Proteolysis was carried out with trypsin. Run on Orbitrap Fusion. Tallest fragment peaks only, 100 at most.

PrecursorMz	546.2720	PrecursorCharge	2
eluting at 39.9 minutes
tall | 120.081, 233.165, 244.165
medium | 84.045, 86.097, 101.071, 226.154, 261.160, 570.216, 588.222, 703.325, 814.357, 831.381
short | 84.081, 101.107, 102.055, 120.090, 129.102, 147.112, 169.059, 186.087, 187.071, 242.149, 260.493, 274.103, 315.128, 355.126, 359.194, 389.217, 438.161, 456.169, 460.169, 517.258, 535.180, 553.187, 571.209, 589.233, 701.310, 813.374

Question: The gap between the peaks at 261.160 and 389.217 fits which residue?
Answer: Difference 128.057, in line with glutamine (Q) (residue mass 128.059).

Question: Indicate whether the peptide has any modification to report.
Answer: Nope.

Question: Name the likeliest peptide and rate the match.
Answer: FLQGEGTDPK (confidence 99%)

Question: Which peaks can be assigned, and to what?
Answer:
y2	244.165
F immonium	120.081
a2	233.165
L/I immonium	86.097
y7	703.325
Q immonium	101.071
y8-17	814.357
E-18 immonium	84.045
y2-18	226.154
b2	261.160
y8	831.381
y1-18	129.102
y1	147.112
y5	517.258
y8-18	813.374
K-17 immonium	84.081
int. LQ	242.149
y3	359.194
int. QG	186.087
b3	389.217
K immonium	101.107
int. GE	187.071
int. QGE	315.128
int. GTD	274.103
E immonium	102.055
int. GE-18	169.059